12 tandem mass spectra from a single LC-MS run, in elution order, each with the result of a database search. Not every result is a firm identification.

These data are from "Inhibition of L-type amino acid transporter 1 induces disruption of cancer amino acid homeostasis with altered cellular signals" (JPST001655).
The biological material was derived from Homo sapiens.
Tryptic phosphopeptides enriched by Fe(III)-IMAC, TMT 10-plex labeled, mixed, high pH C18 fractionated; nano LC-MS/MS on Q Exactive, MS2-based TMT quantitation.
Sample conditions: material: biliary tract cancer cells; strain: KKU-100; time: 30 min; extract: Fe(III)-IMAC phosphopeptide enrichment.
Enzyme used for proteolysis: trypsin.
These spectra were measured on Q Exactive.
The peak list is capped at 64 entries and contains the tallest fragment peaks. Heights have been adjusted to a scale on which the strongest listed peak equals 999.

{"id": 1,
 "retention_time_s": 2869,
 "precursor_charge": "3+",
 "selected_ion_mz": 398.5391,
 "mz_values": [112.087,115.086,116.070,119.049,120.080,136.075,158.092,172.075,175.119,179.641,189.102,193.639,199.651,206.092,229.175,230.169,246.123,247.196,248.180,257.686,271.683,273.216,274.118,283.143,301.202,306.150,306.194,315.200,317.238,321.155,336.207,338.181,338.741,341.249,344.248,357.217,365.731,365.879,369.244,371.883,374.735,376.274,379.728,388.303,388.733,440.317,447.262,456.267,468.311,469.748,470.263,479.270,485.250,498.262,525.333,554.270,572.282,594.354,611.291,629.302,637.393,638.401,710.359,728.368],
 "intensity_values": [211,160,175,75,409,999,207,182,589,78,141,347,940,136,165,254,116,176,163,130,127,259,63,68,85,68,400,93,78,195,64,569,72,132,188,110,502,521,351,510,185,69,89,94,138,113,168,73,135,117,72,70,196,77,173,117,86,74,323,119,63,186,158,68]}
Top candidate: [+229.1629]-RVGS[+79.9663]FYR [99%]
Chemical formula: C48[13C]4H82N14[15N]O15P
Precursor neutral mass: 1192.595 Da
Stretches of unproven order: V2-G3
Fragment ions:
112.087 R-NH3 immonium
120.080 F immonium
136.075 Y immonium
158.092 y1-NH3+
175.119 y1+
193.639 b1++
230.169 whole tag
271.683 b3++
306.150 y5-H3PO4++
306.194 b4-H3PO4++
321.155 y2-NH3+
338.181 y2+
365.879 p-H3PO4+++
379.728 b5-H3PO4++
468.311 b2-NH3+
485.250 y3+
525.333 b3-NH3+
554.270 y4-H3PO4+
611.291 y5-H3PO4+
710.359 y6-H3PO4+

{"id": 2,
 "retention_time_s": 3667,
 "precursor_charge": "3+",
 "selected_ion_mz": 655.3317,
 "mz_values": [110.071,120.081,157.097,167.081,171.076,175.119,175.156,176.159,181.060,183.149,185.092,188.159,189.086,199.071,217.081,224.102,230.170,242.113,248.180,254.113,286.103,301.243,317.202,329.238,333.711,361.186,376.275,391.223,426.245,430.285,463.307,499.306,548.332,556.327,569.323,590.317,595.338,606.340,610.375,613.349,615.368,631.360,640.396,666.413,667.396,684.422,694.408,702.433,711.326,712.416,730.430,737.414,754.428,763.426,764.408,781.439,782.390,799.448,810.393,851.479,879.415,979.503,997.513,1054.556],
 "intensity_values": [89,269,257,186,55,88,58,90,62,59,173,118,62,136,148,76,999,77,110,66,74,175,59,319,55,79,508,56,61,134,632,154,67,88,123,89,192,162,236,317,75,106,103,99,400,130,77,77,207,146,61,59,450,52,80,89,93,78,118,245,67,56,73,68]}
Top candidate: [+229.1629]-VTS[+79.9663]GGVSESPSGFSK[+229.1629] [98%]
Chemical formula: C76[13C]8H137N18[15N]2O31P
Precursor neutral mass: 1962.973 Da
Stretches of unproven order: S3-G5, S7-S9
Fragment ions:
120.081 F immonium
157.097 int(GV)
167.081 int(SP-H2O)
185.092 int(SP)
189.086 int(SE-CO)
199.071 int(SE-H2O)
217.081 int(SE)
224.102 int(PSG-H2O)
230.170 whole tag
242.113 int(PSG)
301.243 a1+
329.238 b1+
376.275 y1+
426.245 y6++
430.285 b2+
463.307 y2+
499.306 b3-H3PO4+
556.327 b4-H3PO4+
610.375 y3+
613.349 b5-H3PO4+
667.396 y4+
711.326 b5+
712.416 b6-H3PO4+
754.428 y5+
799.448 b7-H3PO4+
810.393 b6+
851.479 y6+
879.415 b7-H2O+

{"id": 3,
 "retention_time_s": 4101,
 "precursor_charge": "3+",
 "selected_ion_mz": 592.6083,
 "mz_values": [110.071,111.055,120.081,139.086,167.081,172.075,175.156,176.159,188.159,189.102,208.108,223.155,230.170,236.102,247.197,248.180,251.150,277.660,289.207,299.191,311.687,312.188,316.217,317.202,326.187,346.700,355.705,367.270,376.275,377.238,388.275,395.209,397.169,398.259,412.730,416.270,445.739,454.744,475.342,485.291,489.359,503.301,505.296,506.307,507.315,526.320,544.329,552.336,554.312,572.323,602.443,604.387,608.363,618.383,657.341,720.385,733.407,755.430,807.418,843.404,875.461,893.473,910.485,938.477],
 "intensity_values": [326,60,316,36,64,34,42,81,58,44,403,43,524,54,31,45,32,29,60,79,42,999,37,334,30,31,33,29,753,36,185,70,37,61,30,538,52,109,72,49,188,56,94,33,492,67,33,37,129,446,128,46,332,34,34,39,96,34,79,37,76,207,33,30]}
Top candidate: [+229.1629]-SVSS[+79.9663]PSS[+79.9663]FTMK[+229.1629] [80%] or [+229.1629]-SVSS[+79.9663]PS[+79.9663]SFTMK[+229.1629] [15%]
Precursor neutral mass: 1774.803 Da
Fragment ions under the best match:
120.081 F immonium
230.170 whole tag
289.207 a1+
317.202 b1+
376.275 y1+
388.275 a2+
398.259 b2-H2O+
412.730 y5-H3PO4++
416.270 b2+
485.291 b3-H2O+
503.301 b3+
507.315 y2+
572.323 b4-H3PO4+
608.363 y3+
755.430 y4+

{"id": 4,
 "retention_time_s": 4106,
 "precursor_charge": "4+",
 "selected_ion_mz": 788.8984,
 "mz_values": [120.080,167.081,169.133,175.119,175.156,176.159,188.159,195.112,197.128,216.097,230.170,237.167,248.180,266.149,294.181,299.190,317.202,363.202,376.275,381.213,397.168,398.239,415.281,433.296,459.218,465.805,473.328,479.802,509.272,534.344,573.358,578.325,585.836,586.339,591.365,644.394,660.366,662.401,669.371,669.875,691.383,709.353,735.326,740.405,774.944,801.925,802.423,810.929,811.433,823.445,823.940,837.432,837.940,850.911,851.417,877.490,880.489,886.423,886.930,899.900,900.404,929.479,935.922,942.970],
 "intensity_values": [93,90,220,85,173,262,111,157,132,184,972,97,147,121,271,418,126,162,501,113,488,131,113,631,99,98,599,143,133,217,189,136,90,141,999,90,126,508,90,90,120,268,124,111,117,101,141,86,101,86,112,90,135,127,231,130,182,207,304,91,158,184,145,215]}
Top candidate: [+229.1629]-S[+79.9663]PTS[+79.9663]APTQRLSPGEALPPVSQAGTGK[+229.1629] [45%] or [+229.1629]-S[+79.9663]PT[+79.9663]SAPTQRLSPGEALPPVSQAGTGK[+229.1629] [20%] or [+229.1629]-S[+79.9663]PTSAPTQRLS[+79.9663]PGEALPPVSQAGTGK[+229.1629] [10%]
Precursor neutral mass: 3151.564 Da
Fragment ions under the best match:
216.097 int(GTG)
230.170 whole tag
294.181 int(PPV)
376.275 y1+
381.213 int(PPVS)
397.168 b1+
433.296 y2+
509.272 int(PPVSQ)
534.344 y3+
573.358 y4-H2O+
585.836 y10++
591.365 y4+
644.394 y5-H2O+
662.401 y5+
709.353 b11-H3PO4++
735.326 b5-H3PO4+
850.911 b14-H3PO4++
851.417 b14-H3PO4++ isotope
877.490 y7+
886.423 b15-H3PO4++
886.930 b15-H3PO4++ isotope
899.900 b14++
900.404 b14++ isotope
942.970 b16-H3PO4++

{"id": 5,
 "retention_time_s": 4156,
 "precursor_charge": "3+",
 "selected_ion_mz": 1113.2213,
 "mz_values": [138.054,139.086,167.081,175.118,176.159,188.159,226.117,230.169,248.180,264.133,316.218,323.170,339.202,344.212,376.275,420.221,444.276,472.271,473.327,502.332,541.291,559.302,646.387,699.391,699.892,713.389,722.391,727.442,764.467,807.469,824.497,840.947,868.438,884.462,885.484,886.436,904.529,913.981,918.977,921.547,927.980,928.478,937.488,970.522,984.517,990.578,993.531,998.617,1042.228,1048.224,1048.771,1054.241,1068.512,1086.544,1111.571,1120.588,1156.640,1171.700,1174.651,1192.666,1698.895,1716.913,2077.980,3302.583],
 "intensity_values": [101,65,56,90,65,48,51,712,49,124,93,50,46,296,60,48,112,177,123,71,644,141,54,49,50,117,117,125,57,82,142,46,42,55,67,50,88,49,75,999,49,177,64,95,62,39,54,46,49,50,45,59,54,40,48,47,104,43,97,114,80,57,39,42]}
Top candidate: [+229.1629]-NQSPT[+79.9663]EAEK[+229.1629]PASSSLPSS[+79.9663]PPPQLLTR [65%] or [+229.1629]-NQS[+79.9663]PTEAEK[+229.1629]PASSSLPSS[+79.9663]PPPQLLTR [10%] or [+229.1629]-NQSPTEAEK[+229.1629]PAS[+79.9663]SSLPSS[+79.9663]PPPQLLTR [5%] or [+229.1629]-NQSPT[+79.9663]EAEK[+229.1629]PASSSLPS[+79.9663]SPPPQLLTR [5%]
Precursor neutral mass: 3336.642 Da
Fragment ions under the best match:
175.118 y1+
226.117 int(PQ)
230.169 whole tag
316.218 a1+
323.170 int(PPQ)
339.202 int(PQL)
344.212 b1+
420.221 int(PPPQ)
444.276 a2+
472.271 b2+
502.332 y4+
541.291 b3-H2O+
559.302 b3+
646.387 int(PPPQLL)
713.389 b9-H3PO4++
727.442 y6+
807.469 y7-NH3+
824.497 y7+
840.947 b12-H3PO4++
868.438 b6-H3PO4+
884.462 b13-H3PO4++
904.529 y8-NH3+
921.547 y8+
927.980 b14-H3PO4++
984.517 b15-H3PO4++
990.578 y9-H3PO4+
1068.512 b8-H3PO4+
1174.651 y11-H3PO4+
1716.913 y17-H3PO4+

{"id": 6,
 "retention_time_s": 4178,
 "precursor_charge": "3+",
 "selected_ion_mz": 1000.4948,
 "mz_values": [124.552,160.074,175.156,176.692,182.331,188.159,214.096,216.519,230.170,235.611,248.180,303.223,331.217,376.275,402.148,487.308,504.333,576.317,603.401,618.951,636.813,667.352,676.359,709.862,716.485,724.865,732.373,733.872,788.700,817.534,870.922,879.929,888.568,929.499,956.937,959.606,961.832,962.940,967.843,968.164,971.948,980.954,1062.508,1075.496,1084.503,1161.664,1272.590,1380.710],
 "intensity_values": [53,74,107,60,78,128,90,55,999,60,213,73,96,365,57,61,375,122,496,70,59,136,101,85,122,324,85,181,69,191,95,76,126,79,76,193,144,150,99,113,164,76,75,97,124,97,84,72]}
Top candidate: [+229.1629]-TGSTS[+79.9663]SK[+229.1629]EDDYESDAATIVQK[+229.1629] [50%] or [+229.1629]-TGSTSS[+79.9663]K[+229.1629]EDDYESDAATIVQK[+229.1629] [40%]
Precursor neutral mass: 2998.463 Da
Fragment ions under the best match:
230.170 whole tag
303.223 a1+
331.217 b1+
376.275 y1+
487.308 y2-NH3+
504.333 y2+
576.317 b4+
603.401 y3+
667.352 b9-H3PO4++
716.485 y4+
724.865 b10-H3PO4++
732.373 b6-H3PO4+
817.534 y5+
870.922 b12-H3PO4++
888.568 y6+
959.606 y7+
971.948 b14-H3PO4++
1161.664 y9+

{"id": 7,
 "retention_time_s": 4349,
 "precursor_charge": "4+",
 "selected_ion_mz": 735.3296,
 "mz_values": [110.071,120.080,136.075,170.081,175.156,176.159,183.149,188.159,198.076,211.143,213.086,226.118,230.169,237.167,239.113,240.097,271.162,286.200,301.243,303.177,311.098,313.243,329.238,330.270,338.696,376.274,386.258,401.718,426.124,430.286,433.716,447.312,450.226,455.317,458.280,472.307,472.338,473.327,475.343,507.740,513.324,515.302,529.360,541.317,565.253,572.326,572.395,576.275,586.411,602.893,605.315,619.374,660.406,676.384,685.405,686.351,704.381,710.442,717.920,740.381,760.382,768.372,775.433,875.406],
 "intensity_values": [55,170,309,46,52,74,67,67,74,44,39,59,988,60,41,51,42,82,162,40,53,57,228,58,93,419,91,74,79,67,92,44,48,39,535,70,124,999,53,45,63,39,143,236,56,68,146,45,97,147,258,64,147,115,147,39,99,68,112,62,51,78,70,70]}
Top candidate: [+229.1629]-VEM[+15.9949]YS[+79.9663]GS[+79.9663]DDDDDFNK[+229.1629]LPK[+229.1629] [80%] or [+229.1629]-VEM[+15.9949]Y[+79.9663]S[+79.9663]GSDDDDDFNK[+229.1629]LPK[+229.1629] [10%] or [+229.1629]-VEM[+15.9949]Y[+79.9663]SGS[+79.9663]DDDDDFNK[+229.1629]LPK[+229.1629] [10%]
Precursor neutral mass: 2937.289 Da
Fragment ions under the best match:
120.080 F immonium
136.075 Y immonium
183.149 int(LP-CO)
211.143 int(LP)
230.169 whole tag
237.167 y2++
301.243 a1+
329.238 b1+
376.274 y1+
430.286 a2+
455.317 y2-H2O+
458.280 b2+
472.307 int(NK[+229.1629])
472.338 y4++
473.327 y2+
529.360 y5++
541.317 b3-CH4SO+
586.411 y3+
602.893 y6++
605.315 b3+
619.374 int(FNK[+229.1629])
660.406 y7++
704.381 b4-CH4SO+
717.920 y8++
740.381 a4+
768.372 b4+
775.433 y9++

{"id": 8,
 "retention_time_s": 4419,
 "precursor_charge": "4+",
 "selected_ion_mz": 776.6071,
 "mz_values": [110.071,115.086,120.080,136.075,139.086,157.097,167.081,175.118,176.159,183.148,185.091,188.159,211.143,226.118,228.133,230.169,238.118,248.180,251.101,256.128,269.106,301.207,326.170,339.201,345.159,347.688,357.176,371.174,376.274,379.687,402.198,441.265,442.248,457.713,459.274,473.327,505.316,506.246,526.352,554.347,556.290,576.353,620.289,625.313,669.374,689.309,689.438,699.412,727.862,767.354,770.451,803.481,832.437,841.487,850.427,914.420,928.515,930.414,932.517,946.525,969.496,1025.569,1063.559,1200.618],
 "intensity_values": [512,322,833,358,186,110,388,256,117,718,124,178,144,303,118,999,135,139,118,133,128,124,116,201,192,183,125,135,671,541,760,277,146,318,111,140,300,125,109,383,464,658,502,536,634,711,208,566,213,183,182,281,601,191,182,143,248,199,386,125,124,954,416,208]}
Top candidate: [+229.1629]-M[+15.9949]ENS[+79.9663]PQFPIDGC[+57.0215]TTHMENLAEK[+229.1629] [99%]
Chemical formula: C122[13C]8H206N31[15N]2O46PS3
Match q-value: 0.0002
Precursor neutral mass: 3102.399 Da
Stretches of unproven order: M1-E2, S4-T14
Fragment ions:
110.071 H immonium
120.080 F immonium
230.169 whole tag
326.170 int(PID)
357.176 int(ENL)
376.274 y1+
442.248 b2-CH4SO+
505.316 y2+
506.246 b2+
556.290 b3-CH4SO+
576.353 y3+
620.289 b3+
689.309 b4-H3PO4+
689.438 y4+
803.481 y5+
914.420 b6-H3PO4+
932.517 y6+
1063.559 y7+
1200.618 y8+

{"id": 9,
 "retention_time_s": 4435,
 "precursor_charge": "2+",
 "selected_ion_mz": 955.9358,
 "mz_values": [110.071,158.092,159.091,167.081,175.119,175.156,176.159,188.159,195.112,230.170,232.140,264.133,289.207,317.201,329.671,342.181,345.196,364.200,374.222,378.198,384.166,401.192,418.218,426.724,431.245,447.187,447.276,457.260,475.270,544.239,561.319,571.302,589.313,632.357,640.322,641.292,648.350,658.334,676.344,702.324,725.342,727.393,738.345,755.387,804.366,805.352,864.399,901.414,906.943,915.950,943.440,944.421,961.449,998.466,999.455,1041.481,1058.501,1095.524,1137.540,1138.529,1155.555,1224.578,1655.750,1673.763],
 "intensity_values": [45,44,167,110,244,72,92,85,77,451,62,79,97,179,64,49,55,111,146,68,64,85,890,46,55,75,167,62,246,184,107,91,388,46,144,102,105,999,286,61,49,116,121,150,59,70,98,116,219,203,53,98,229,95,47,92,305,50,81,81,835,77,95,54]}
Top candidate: [+229.1629]-SGTNS[+79.9663]PPPPFSDWGR [99%]
Chemical formula: C79[13C]4H121N21[15N]O28P
Precursor neutral mass: 1909.857 Da
Stretches of unproven order: P9-D12
Fragment ions:
158.092 y1-NH3+
159.091 W immonium
175.119 y1+
195.112 int(PP)
230.170 whole tag
232.140 y2+
289.207 a1+
317.201 b1+
342.181 int(PPF)
374.222 b2+
401.192 y3-NH3+
418.218 y3+
447.187 int(PFSD)
447.276 a3+
457.260 b3-H2O+
475.270 b3+
544.239 int(PPFSD)
561.319 a4+
571.302 b4-H2O+
589.313 b4+
641.292 int(PPPFSD)
658.334 b5-H3PO4+
755.387 b6-H3PO4+
864.399 y7+
906.943 p-H3PO4++
943.440 y8-H2O+
944.421 y8-NH3+
961.449 y8+
1041.481 y9-NH3+
1058.501 y9+
1137.540 y10-H2O+
1138.529 y10-NH3+
1155.555 y10+
1224.578 y11-H3PO4+

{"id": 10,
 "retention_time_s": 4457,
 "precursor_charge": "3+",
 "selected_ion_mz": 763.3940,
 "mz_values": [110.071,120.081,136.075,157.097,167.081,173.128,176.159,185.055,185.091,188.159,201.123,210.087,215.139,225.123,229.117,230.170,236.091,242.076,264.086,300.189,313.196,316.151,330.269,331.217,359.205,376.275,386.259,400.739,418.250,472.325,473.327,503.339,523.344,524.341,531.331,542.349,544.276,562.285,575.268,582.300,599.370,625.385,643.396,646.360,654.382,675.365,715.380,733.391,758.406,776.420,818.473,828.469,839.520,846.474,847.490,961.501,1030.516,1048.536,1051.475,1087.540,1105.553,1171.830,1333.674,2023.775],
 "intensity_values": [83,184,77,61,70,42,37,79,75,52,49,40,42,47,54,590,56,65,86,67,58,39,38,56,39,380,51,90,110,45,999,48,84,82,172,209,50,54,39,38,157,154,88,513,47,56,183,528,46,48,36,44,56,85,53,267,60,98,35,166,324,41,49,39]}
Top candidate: [+229.1629]-TSIDSIDSGVELTTS[+79.9663]PK[+229.1629] [95%]
Chemical formula: C89[13C]8H165N20[15N]2O38P
Precursor neutral mass: 2287.160 Da
Stretches of unproven order: V10-E11, L12-S15
Fragment ions:
157.097 int(GV)
173.128 int(SI-CO)
201.123 int(SI)
215.139 int(LT)
229.117 int(ID)
230.170 whole tag
316.151 int(SID)
331.217 b1+
376.275 y1+
418.250 b2+
473.327 y2+
503.339 a3+
531.331 b3+
542.349 y3-H3PO4+
643.396 y4-H3PO4+
646.360 b4+
715.380 b5-H2O+
733.391 b5+
828.469 b6-H2O+
846.474 b6+
961.501 b7+
1030.516 b8-H2O+
1048.536 b8+
1087.540 b9-H2O+
1105.553 b9+
1333.674 b11+

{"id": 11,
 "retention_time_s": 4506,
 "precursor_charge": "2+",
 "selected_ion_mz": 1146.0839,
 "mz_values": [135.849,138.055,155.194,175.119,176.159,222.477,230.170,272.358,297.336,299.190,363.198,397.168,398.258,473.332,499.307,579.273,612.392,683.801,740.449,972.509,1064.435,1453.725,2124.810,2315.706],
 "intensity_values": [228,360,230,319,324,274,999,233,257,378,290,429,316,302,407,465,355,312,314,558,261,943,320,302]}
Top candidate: [+229.1629]-S[+79.9663]VTIQPPTGEPLLGNDSTR [90%]
Chemical formula: C92[13C]4H161N25[15N]O36P
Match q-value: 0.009
Precursor neutral mass: 2290.153 Da
Stretches of unproven order: V2-Q5, P6-E10, P11-D16, S17-T18
Fragment ions:
175.119 y1+
230.170 whole tag
363.198 y3+
397.168 b1+
398.258 b2-H3PO4+
499.307 b3-H3PO4+
579.273 b3-H2O+
612.392 b4-H3PO4+
740.449 b5-H3PO4+
972.509 y9+
1453.725 y14+

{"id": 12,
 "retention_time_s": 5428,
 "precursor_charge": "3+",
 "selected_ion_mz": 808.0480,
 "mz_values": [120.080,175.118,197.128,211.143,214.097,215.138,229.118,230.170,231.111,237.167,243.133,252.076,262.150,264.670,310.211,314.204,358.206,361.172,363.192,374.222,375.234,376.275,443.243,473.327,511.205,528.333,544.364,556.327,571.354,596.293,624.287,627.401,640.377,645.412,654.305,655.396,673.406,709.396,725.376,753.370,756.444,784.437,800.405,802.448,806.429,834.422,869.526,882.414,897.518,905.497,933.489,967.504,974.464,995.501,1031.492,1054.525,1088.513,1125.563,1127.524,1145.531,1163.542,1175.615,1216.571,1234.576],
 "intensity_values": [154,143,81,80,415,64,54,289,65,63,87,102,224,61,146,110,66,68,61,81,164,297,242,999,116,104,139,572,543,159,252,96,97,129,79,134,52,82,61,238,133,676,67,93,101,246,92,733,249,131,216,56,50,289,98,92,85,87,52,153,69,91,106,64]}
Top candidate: [+229.1629]-SGS[+79.9663]IVELIAGGGSSC[+57.0215]S[+79.9663]PVLSR [95%]
Chemical formula: C92[13C]4H167N26[15N]O39P2S
Precursor neutral mass: 2421.122 Da
Stretches of unproven order: S1-G2, S3-I4, I8-S16, P17-V18
Fragment ions:
175.118 y1+
197.128 int(PV)
215.138 int(EL-CO)
229.118 int(VE)
230.170 whole tag
243.133 int(EL)
262.150 y2+
310.211 int(PVL)
358.206 y3-NH3+
374.222 b2+
375.234 y3+
443.243 b3-H3PO4+
556.327 b4-H3PO4+
571.354 y5+
640.377 y6-H3PO4+
654.305 b4+
655.396 b5-H3PO4+
725.376 a5+
753.370 b5+
784.437 b6-H3PO4+
800.405 y7-H3PO4+
882.414 b6+
897.518 b7-H3PO4+
967.504 a7+
974.464 y9-H3PO4+
995.501 b7+
1031.492 y10-H3PO4+
1088.513 y11-H3PO4+
1145.531 y12-H3PO4+
1216.571 y13-H3PO4+